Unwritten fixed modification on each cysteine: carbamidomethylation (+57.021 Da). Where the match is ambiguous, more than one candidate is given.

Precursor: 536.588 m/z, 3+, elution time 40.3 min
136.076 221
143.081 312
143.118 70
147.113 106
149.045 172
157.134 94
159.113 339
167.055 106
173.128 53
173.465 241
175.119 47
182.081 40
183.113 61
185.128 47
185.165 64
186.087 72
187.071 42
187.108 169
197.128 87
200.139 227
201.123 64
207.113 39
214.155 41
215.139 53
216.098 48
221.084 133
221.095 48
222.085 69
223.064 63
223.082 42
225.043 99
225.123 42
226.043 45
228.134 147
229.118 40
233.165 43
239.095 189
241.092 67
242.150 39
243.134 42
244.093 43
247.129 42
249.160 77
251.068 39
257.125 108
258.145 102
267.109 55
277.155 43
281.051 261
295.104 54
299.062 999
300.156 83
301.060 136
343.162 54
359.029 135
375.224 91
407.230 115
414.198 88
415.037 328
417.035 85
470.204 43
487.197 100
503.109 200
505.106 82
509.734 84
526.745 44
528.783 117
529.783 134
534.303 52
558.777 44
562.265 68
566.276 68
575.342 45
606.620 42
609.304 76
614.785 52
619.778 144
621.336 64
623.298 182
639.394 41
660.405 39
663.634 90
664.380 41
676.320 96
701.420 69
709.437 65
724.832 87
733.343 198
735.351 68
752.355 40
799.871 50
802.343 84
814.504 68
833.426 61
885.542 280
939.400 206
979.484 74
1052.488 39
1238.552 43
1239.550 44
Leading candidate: AANLDAIHDTVHEMA
Confidence: 99%
Modifications: none | Share of listed intensity explained: 16% | Backbone bonds with an ion: 9 of 14 | Observed mass: 1606.742 Da | Stretches of unproven order: D9-V11, H12-E13, M14-A15
Peak identities:
* 143.081 = b2
* 221.095 = y2
* 257.125 = b3
* 470.204 = y8++
* 487.197 = y4
* 526.745 = y9++
* 562.265 = y10++
* 619.778 = y11++
* 676.320 = y12++
* 724.832 = y13-NH3++
* 733.343 = y13++
* 802.343 = y7
* 939.400 = y8
* 1052.488 = y9
* 1238.552 = y11
* 1239.550 = y11 M+1

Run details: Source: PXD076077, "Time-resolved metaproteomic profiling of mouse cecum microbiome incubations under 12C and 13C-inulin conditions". Digestion: trypsin. Measured on Orbitrap Fusion (HCD).